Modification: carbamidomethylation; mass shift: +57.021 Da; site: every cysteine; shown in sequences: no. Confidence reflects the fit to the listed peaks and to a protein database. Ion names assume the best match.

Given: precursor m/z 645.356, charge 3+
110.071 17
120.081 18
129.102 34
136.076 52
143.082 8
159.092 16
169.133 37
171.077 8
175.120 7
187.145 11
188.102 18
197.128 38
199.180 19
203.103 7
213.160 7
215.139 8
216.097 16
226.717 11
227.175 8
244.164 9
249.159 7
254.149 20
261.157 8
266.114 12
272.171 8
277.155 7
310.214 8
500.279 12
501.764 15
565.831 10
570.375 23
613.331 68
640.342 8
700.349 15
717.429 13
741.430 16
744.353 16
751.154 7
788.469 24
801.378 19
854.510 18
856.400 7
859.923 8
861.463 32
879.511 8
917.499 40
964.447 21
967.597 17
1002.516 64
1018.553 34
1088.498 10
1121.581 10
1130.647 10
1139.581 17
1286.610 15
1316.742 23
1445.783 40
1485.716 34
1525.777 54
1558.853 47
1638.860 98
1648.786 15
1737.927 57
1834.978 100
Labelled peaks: 175.12 (y1), 1002.52 (y9), 501.76 (y9++), 1139.58 (y10), 1525.78 (y13), 1638.86 (y14), 1737.93 (y15), 1834.98 (y16), 197.13 (b2), 169.13 (a2), 310.21 (int. PVL), 110.07 (Imm-H), 159.09 (Imm-W)
Suggested sequence: VPVLSWIHPESQATITR, probability 90%
Mods: none
Matched intensity: 37%
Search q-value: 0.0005
Species: Homo sapiens
Measured neutral mass: 1933.046 Da

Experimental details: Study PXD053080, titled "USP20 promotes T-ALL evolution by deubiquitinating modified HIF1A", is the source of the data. Source species: Homo sapiens. Recorded for this sample: material: cell lysate immunoprecipitate; genotype: USP20-Flag overexpression; treatment: anti-Flag (USP20-Flag) pull-down. enzyme=trypsin. Source instrument: Orbitrap Exploris 480. Fragment peaks have been charge-reduced to 1+ wherever their charge could be determined.